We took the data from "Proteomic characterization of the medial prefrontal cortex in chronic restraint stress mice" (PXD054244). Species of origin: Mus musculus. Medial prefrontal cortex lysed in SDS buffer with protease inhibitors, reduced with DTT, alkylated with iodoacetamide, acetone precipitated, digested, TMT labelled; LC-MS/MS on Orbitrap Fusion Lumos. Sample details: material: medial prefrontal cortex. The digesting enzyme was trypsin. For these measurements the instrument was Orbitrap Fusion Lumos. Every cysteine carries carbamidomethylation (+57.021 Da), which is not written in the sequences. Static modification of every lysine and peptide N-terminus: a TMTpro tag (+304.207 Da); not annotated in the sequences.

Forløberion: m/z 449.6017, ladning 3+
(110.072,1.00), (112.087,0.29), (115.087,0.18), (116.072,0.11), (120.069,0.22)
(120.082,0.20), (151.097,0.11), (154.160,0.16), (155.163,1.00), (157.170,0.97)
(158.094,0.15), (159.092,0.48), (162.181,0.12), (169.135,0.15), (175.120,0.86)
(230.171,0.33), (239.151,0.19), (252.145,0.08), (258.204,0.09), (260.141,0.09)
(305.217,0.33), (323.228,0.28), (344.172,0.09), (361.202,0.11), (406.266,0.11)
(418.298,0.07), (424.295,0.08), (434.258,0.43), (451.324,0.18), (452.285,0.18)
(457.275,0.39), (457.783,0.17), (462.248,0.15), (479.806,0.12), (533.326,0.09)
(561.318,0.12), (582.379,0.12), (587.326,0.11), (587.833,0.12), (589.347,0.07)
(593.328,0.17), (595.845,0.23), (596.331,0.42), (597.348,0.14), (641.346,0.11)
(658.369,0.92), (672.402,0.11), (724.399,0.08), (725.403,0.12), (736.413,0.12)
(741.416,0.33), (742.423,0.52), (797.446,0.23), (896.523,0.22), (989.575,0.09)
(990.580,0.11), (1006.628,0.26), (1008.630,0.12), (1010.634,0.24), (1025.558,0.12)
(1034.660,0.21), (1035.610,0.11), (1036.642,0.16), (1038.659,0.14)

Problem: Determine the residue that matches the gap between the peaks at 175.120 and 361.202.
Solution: Subtraction gives 186.082, which matches the residue mass of tryptophan (W) (186.079).

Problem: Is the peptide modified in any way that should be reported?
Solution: The answer is no.

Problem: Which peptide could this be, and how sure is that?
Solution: EVRPVTWR, probability 0.99

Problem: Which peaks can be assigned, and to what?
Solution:
Imm-R-NH3 112.087
y1-NH3 158.094
Imm-W 159.092
y1 175.120
tag ion 305.217
y2-NH3 344.172
y2 361.202
a1 406.266
b1 434.258
y7++ 457.275
y3 462.248
b2 533.326
y4 561.318
y5-NH3 641.346
y5 658.369
b3-NH3 672.402
y6-NH3 797.446
y7-NH3 896.523

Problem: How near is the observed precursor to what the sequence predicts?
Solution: m/z (calc) = 449.6003; error = +3.1 ppm.

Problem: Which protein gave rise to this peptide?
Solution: TBC1 domain family, member 22B (Tbc1d22b, Q80VE5), residues 214 to 221.